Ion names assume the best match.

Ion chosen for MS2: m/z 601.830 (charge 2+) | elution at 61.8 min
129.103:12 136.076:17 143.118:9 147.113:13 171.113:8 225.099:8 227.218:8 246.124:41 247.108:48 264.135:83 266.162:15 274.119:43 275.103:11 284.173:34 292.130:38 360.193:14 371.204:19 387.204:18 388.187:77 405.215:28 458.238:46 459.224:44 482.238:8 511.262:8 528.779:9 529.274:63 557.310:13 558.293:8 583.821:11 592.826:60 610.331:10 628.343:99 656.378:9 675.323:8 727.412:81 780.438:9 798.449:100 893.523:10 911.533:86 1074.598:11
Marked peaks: y1 +K 147.113, y2 +H 284.173, y3 +S 371.204, y4 +S 458.238, y5 +A 529.274, y6 +V 628.343, y7 +V 727.412, y8 +A 798.449, y9 +L 911.533, y10 +Y 1074.598, b2 +QY 292.130, b3 +L 405.215, b10²⁺ 528.779, y1-H2O 129.103, y2-H2O 266.162, y5-H2O 511.262, y6-H2O 610.331, y8-H2O 780.438, y9-H2O 893.523, b2-H2O 274.119, b2-NH3 275.103, b3-H2O 387.204, b3-NH3 388.187, b4-NH3 459.224, b5-H2O 557.310, b5-NH3 558.293, b6-H2O 656.378, a2 264.135, p-H2O²⁺ 592.826, AV-CO internal 143.118, AV internal 171.113, SH internal 225.099, imm(Y) 136.076
Call: QYLAVVASSHK
ID confidence: high, 99%
Chemical formula: C54H87N15O16
Monoisotopic mass: 1201.6455 Da
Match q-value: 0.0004
Termini: one end was not made by the enzyme

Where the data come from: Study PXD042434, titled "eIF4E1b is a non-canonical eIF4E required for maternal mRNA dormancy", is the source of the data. The sample was taken from Danio rerio. The study asks how the germline-specific cap-binding protein eIF4E1b stores and represses maternal mRNAs in zebrafish. Interaction partners were identified by anti-GFP immunoprecipitation with mass spectrometry from oocytes and embryos expressing GFP-tagged eIF4E1b or eIF4E1c, with wild-type lysates as bead controls. TMT proteomics of embryo stages and proteomics of mutant gonads were also performed. The protein sample was treated with trypsin for digestion. Peptide fragmentation: HCD.